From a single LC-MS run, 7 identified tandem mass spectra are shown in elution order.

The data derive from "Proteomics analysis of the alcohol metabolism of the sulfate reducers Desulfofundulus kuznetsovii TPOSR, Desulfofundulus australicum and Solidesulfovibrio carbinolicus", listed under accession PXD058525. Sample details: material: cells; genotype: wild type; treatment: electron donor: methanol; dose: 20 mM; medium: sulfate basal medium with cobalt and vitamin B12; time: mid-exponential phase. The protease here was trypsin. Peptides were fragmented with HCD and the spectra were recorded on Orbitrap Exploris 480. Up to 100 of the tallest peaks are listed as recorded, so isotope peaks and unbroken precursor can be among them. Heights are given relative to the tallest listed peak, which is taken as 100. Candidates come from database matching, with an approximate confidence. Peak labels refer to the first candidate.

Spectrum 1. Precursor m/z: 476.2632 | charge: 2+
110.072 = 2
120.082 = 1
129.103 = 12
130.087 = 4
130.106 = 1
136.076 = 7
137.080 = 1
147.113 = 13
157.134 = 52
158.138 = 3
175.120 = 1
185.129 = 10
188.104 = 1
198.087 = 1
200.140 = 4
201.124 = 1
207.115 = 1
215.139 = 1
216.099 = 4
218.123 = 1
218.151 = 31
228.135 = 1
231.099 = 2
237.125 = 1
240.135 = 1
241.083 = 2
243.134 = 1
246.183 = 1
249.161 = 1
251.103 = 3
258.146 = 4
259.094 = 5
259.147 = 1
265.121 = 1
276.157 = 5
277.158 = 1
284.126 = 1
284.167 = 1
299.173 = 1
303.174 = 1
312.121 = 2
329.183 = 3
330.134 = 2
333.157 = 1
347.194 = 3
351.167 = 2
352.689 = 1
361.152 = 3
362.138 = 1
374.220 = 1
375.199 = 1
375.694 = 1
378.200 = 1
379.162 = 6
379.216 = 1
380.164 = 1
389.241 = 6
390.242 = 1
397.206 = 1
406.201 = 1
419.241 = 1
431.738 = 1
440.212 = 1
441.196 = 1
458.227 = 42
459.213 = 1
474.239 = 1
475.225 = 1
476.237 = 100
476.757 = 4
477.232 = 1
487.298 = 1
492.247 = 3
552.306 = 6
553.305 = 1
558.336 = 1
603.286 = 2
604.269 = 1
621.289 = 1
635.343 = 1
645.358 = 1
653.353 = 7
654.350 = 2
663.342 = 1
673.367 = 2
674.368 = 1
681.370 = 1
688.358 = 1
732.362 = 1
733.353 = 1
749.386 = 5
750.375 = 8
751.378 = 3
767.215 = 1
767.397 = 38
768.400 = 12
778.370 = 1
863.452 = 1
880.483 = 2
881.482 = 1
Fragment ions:
- y1 +K, 147.113
- y2 +E, 276.157
- y3 +I, 389.241
- y4 +Y, 552.306
- y5 +T, 653.353
- y6 +N, 767.397
- y7 +I, 880.483
- b2 +AI, 185.129
- b3 +N, 299.173
- y1-H2O, 129.103
- y1-NH3, 130.087
- y2-H2O, 258.146
- y5-H2O, 635.343
- y6-H2O, 749.386
- y6-NH3, 750.375
- y6-H2O(2+), 375.199
- y7-NH3, 863.452
- y7-H2O(2+), 431.738
- a2, 157.134
- internal NT-CO, 188.104
- internal NT-H2O, 198.087
- internal IN-CO, 200.140
- internal IE-CO, 215.139
- internal NT, 216.099
- internal IN, 228.135
- internal TY-CO, 237.125
- internal IE, 243.134
- internal YI-CO, 249.161
- internal TY, 265.121
- internal YI, 277.158
- internal INT, 329.183
- internal NTY-H2O, 361.152
- internal NTY, 379.162
- internal YIE, 406.201
- internal INTY, 492.247
- immonium Y, 136.076
- y1-H2O 13C, 130.106
- immonium Y 13C, 137.080
- a2 13C, 158.138
- y2-H2O 13C, 259.147
- internal NTY 13C, 380.164
- y3 13C, 390.242
- y4 13C, 553.305
- y6-NH3 13C, 751.378
- y6 13C, 768.400
- y7 13C, 881.482
Top candidate: AINTYIEK
Probability: 0.99

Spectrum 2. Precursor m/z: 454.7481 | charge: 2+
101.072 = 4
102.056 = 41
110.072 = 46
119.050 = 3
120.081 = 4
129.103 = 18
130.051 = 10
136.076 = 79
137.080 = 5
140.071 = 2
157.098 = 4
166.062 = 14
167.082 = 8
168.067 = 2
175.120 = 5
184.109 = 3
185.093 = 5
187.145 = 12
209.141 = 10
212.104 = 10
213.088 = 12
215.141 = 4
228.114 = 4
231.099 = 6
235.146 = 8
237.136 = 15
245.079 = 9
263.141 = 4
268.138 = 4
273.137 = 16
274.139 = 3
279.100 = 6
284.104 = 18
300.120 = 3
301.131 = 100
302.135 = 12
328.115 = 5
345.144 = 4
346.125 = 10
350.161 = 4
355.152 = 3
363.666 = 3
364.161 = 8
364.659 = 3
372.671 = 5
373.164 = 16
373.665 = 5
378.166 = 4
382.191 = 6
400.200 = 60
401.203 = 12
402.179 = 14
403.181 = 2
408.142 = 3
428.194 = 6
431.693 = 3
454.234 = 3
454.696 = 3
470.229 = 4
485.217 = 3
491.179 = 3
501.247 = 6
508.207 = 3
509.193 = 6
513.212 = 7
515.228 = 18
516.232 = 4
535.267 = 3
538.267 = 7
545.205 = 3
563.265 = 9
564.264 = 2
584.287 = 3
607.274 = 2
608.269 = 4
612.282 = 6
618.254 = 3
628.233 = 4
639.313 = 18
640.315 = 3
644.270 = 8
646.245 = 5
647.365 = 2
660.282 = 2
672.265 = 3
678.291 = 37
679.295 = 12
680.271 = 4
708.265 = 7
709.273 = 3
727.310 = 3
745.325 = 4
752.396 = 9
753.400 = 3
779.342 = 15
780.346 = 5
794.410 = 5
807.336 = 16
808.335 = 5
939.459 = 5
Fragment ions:
- y1 +R, 175.120
- y4 +TFD, 538.267
- y5 +T, 639.313
- y6 +I, 752.396
- b2 +GV, 157.098
- a2, 129.103
- immonium F, 120.081
- y5 13C, 640.315
- y6 13C, 753.400
Top candidate: GVITTFDR
Probability: 0.90

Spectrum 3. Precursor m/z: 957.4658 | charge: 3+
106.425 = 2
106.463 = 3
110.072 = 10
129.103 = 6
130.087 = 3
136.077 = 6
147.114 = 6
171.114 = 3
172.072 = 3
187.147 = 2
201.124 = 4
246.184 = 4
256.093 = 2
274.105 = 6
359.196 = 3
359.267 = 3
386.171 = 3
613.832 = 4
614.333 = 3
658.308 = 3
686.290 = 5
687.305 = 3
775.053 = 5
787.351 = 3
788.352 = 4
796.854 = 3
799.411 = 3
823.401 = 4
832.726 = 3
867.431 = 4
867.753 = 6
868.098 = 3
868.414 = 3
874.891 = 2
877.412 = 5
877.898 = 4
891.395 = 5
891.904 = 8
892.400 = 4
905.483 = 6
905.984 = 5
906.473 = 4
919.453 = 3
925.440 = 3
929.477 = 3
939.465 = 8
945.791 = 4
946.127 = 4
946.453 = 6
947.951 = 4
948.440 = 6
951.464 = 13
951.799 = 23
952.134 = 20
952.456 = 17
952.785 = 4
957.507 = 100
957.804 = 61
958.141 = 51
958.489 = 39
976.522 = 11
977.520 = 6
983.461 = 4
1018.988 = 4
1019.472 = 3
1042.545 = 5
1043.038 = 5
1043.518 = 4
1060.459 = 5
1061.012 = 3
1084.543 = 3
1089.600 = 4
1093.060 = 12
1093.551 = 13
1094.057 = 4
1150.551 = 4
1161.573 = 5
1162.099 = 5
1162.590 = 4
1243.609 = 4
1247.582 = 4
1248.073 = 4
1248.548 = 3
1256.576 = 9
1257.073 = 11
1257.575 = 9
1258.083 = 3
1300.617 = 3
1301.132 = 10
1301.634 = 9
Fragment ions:
- y1 +K, 147.114
- y2 +V, 246.184
- y3 +I, 359.267
- y9, 905.483
- y10 +A, 976.522
- y11 +L, 1089.600
- y12(2+) +H, 613.832
- y21(2+), 1042.545
- y22(2+) +T, 1093.060
- y23(2+) +H, 1161.573
- y25(2+) +DY, 1300.617
- y25(3+), 867.431
- y27(3+) +GV, 919.453
- b2 +NG, 172.072
- b4 +VD, 386.171
- b6 +YH, 686.290
- b7 +T, 787.351
- b10 +SAD, 1060.459
- b17(2+), 891.395
- b18(2+) +L, 947.951
- b19(2+) +A, 983.461
- b20(2+) +A, 1018.988
- b25(2+), 1256.576
- y1-H2O, 129.103
- y1-NH3, 130.087
- y22-NH3(2+), 1084.543
- b21-NH3(2+), 1061.012
- b25-H2O(2+), 1247.582
- parent-H2O(3+), 951.464
- internal SAD-H2O, 256.093
- internal SAD, 274.105
- immonium H, 110.072
- immonium Y, 136.077
- y12(2+) 13C, 614.333
- b17(2+) 13C, 891.904
- b17(2+) 13C2, 892.400
- parent-H2O(3+) 13C, 951.799
- parent-H2O(3+) 13C2, 952.134
- y10 13C, 977.520
- y21(2+) 13C, 1043.038
- b25-H2O(2+) 13C, 1248.073
- b25(2+) 13C, 1257.073
- b25(2+) 13C2, 1257.575
- b25(2+) 13C3, 1258.083
Top candidate: NGVDYHTSADLTGQANHLAATMGADIVK
Probability: 0.99

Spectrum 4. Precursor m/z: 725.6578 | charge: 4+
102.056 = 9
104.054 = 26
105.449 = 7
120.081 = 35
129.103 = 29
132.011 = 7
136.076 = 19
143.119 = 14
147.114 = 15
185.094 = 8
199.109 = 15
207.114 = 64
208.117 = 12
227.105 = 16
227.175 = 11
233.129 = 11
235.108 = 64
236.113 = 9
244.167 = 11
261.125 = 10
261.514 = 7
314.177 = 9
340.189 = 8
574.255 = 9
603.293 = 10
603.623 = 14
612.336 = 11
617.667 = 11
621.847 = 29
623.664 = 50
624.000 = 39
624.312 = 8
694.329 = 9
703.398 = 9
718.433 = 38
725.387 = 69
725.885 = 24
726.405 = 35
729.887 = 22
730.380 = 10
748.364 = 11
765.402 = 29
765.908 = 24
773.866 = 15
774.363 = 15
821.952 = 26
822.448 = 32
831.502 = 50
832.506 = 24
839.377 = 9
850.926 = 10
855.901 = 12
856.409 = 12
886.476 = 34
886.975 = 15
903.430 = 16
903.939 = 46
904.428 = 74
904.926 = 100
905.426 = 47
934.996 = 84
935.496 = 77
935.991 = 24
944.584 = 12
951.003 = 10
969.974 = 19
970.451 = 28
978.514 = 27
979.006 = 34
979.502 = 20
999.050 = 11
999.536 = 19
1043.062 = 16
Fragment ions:
- y1 +K, 147.114
- y10(2+), 621.847
- y12(2+) +TD, 729.887
- y13(2+) +A, 765.402
- y14(2+) +L, 821.952
- y16(2+) +PE, 934.996
- y16(3+), 623.664
- y17(2+) +S, 978.514
- b7, 831.502
- b8 +L, 944.584
- b16(2+), 886.476
- y1-H2O, 129.103
- internal PEL, 340.189
- immonium E, 102.056
- immonium Y, 136.076
- y16(3+) 13C, 624.000
- y13(2+) 13C, 765.908
- y14(2+) 13C, 822.448
- b7 13C, 832.506
- b16(2+) 13C, 886.975
- y16(2+) 13C, 935.496
- y16(2+) 13C2, 935.991
Top candidate: KYEALLLLSPELATDNRQEIVENLK
Probability: 0.90

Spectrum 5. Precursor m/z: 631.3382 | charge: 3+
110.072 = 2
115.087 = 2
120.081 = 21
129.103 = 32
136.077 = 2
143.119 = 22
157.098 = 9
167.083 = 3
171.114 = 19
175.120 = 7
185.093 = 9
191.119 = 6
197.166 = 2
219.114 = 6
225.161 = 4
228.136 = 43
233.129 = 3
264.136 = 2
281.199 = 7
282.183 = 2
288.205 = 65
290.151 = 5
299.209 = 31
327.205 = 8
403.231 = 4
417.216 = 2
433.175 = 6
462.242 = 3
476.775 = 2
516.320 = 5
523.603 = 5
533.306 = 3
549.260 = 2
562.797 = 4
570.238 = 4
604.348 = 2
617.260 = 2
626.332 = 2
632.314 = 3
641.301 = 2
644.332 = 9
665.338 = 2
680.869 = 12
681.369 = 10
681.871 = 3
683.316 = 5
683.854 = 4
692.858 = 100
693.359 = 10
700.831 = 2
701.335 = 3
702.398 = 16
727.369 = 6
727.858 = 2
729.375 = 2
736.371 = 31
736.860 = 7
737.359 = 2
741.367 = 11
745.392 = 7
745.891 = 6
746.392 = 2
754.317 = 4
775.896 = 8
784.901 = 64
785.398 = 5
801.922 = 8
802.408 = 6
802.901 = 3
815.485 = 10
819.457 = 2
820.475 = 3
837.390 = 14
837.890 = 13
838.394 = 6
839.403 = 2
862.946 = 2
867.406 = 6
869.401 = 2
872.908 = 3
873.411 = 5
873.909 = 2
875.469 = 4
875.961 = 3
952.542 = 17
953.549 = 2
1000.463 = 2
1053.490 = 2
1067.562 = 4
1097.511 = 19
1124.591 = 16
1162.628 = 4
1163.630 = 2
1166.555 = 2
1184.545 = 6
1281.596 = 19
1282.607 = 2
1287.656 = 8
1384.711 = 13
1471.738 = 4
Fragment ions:
- y1 +R, 175.120
- y11(2+), 680.869
- y12(2+) +E, 745.392
- y13(2+) +L, 801.922
- y14(2+) +F, 875.469
- b3 +AAF, 290.151
- b4 +L, 403.231
- b10-H2O, 1124.591
- b10-H2O(2+), 562.797
- a2, 115.087
- immonium F, 120.081
- y11(2+) 13C, 681.369
- y11(2+) 13C2, 681.871
- y12(2+) 13C, 745.891
- y12(2+) 13C2, 746.392
Top candidate: AAFLEPLEDRFVEVTR
Probability: 0.90
Another precursor seems to contribute: GLGVPSPYGDHLWLDIR, 3+, precursor 632.34. Ions: b2 171.114, b3 228.136, y2 288.205, b4 327.205, y4 516.320, y5 702.398, y6 815.485, y7 952.542, y10 1287.656, y11 1384.711, y12 1471.738

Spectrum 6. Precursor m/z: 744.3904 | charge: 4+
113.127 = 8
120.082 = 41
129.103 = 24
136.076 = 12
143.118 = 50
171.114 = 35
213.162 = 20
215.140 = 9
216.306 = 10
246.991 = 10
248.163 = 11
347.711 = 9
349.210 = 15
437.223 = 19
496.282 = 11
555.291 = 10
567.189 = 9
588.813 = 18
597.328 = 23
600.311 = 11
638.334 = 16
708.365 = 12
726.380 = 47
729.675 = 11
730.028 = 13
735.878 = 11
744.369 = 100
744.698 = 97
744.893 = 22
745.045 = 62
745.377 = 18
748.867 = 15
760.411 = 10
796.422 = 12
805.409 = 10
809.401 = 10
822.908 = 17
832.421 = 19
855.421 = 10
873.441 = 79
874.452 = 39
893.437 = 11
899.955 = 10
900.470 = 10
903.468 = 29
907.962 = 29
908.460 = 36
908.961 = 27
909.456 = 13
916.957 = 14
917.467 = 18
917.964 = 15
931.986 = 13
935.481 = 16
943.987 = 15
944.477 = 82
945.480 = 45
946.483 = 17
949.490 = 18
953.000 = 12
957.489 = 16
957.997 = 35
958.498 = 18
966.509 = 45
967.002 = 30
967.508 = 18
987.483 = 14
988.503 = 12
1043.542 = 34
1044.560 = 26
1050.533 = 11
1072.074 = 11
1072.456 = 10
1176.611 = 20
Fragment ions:
- y2 +TK, 248.163
- y3 +T, 349.210
- y4 +F, 496.282
- y5 +T, 597.328
- y6 +E, 726.380
- y7 +F, 873.441
- y7(2+), 437.223
- y8 +A, 944.477
- y9 +V, 1043.542
- y20(2+), 1072.074
- y26(3+), 935.481
- b2 +GL, 171.114
- b8, 832.421
- b9 +A, 903.468
- b10 +F, 1050.533
- b15(2+), 796.422
- b18(2+) +PGS, 916.957
- b19(2+) +V, 966.509
- y1-H2O, 129.103
- y6-H2O, 708.365
- y7-H2O, 855.421
- b18-H2O(2+), 907.962
- b18-NH3(2+), 908.460
- b19-H2O(2+), 957.489
- b19-NH3(2+), 957.997
- a2, 143.118
- immonium F, 120.082
- y7 13C, 874.452
- b18-NH3(2+) 13C, 908.961
- b18-NH3(2+) 13C2, 909.456
- b18(2+) 13C, 917.467
- b18(2+) 13C2, 917.964
- y8 13C, 945.480
- y8 13C2, 946.483
- b19-NH3(2+) 13C, 958.498
- b19(2+) 13C, 967.002
- b19(2+) 13C2, 967.508
Top candidate: GLAEDFKAAFEKINGPGSVVAFETFTTK
Probability: 0.99

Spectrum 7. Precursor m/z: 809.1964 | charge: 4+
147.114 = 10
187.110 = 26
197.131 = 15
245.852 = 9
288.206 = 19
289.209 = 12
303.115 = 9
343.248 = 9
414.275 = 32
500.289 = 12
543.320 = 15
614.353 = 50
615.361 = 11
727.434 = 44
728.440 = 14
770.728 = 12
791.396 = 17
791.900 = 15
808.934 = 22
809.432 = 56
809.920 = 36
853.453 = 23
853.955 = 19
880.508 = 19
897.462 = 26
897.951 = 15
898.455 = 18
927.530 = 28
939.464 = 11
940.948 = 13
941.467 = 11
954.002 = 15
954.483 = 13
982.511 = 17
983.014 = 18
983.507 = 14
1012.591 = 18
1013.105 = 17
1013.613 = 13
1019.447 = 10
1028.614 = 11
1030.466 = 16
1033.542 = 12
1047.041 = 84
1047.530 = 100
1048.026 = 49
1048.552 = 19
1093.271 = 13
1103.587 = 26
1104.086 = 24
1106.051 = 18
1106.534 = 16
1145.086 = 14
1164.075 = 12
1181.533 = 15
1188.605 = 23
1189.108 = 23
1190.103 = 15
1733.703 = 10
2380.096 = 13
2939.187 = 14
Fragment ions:
- y1 +K, 147.114
- y4 +PAV, 414.275
- y5 +E, 543.320
- y6 +A, 614.353
- y7 +L, 727.434
- y10 +TSL, 1028.614
- b7, 880.508
- b15(2+), 897.462
- b16(2+) +L, 954.002
- b17(2+) +G, 982.511
- b18(2+) +E, 1047.041
- b19(2+) +L, 1103.587
- b20-H2O(2+), 1145.086
- b21-H2O(2+), 1188.605
- y6 13C, 615.361
- y7 13C, 728.440
- b17(2+) 13C, 983.014
- b19(2+) 13C, 1104.086
- b21-H2O(2+) 13C, 1189.108
Top candidate: VLPWRLDPDRDFAPDLGELTSLLAEPAVK
Probability: 0.90